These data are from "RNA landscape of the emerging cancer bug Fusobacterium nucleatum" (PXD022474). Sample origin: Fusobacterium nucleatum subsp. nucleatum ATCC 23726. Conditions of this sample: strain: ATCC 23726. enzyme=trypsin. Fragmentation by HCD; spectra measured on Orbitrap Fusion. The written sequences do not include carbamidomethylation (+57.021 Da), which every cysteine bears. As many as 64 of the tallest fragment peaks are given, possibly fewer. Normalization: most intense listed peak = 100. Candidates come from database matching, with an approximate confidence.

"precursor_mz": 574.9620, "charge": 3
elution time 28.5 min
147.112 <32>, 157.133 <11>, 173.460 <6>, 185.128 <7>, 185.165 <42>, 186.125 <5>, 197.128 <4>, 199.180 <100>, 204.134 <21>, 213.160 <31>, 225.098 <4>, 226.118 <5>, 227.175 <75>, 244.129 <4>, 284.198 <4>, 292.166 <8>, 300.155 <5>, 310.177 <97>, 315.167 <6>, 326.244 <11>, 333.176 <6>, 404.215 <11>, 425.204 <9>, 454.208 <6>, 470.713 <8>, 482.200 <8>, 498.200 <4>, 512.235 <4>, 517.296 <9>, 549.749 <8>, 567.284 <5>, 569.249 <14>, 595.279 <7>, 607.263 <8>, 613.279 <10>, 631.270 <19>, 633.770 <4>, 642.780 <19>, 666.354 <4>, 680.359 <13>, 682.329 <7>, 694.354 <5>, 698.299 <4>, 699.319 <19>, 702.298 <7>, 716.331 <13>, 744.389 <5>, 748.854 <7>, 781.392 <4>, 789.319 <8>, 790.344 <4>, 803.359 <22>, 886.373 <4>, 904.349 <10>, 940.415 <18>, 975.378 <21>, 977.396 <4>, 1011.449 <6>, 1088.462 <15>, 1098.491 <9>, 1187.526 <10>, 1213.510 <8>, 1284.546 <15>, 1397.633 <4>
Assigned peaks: 199.18 a2; 310.18 y2; 227.18 b2; 185.17 internal LV-28; 147.11 y1; 213.16 internal LV; 803.36 y7; 699.32 y13^2; 642.78 y12^2; 940.42 y8; 1284.55 y12; 569.25 y5; 716.33 y6; 326.24 b3; 157.13 internal LA-28; 425.20 y3; 1098.49 y10; 1213.51 y11; 470.71 y8^2; 549.75 y10^2; 607.26 y11^2; 292.17 y2-18; 748.85 y14^2; 185.13 internal LA; 1011.45 y9; 300.16 internal LAD; 512.24 y4; 633.77 y12-18^2; 1397.63 y13; 284.20 internal VLA; 225.10 internal HS
Assignment: ILVLADSAHSFGSN[Deamidated]YK
P(correct): 99%
Mods: deamidation on N14
Calculated monoisotopic mass: 1721.8625 Da
Precursor error: +1.0 ppm
Explained intensity: 70%
Backbone bonds with an ion: 14 of 15
Protein's organism: Fusobacterium nucleatum
Order not fixed by the main ion series: none